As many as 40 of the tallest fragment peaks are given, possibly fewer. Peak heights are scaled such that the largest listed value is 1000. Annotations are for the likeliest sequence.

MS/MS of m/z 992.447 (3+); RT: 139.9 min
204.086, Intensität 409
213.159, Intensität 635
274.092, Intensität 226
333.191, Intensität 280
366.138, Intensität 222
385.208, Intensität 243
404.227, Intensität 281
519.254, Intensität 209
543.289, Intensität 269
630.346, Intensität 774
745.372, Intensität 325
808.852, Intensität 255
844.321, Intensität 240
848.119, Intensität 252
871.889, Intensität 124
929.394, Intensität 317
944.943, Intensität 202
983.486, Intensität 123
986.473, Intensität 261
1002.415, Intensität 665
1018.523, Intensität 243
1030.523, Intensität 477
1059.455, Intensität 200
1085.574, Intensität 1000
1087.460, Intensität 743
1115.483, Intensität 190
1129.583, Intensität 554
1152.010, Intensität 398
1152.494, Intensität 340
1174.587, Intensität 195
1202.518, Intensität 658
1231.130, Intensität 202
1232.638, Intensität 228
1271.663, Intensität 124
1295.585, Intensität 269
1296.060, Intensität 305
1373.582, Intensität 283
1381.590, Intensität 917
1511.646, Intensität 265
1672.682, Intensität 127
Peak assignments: 333.191 y2, 404.227 y3, 519.254 y4, 1511.646 y12, 1002.415 y16++, 1087.460 y18++, 1152.010 y19++, 1202.518 y20++, 1295.585 y21++, 1381.590 y23++, 213.159 b2, 385.208 b4
Peptide: IVGDWTEGLFNAC[Carbamidomethyl]GC[Carbamidomethyl]DKQEFQDAWK with an M+1 precursor
How sure: high, 90%
Could also be: none
PTMs: carbamidomethylation on C13 and carbamidomethylation on C15; Calculated mass: 2973.3062 Da; Bond coverage: 10 of 24; Protein match: NADPH oxidase 2 (CYBB, P04839); Protein's organism: Homo sapiens; Precursor neutral mass: 2974.319 Da (M+1 peak)

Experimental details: The biological material was derived from Homo sapiens. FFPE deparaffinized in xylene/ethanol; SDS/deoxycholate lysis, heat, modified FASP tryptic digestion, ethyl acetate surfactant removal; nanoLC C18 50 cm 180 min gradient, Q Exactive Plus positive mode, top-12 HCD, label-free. Sample conditions: material: colon mucosal biopsy (sigmoid colon); clinical group: healthy; treatment: snap frozen; time: 0 min before stabilization; method: label-free nanoLC-MS/MS, Q Exactive Plus, positive HCD. The protease used was trypsin. Fragmentation by HCD.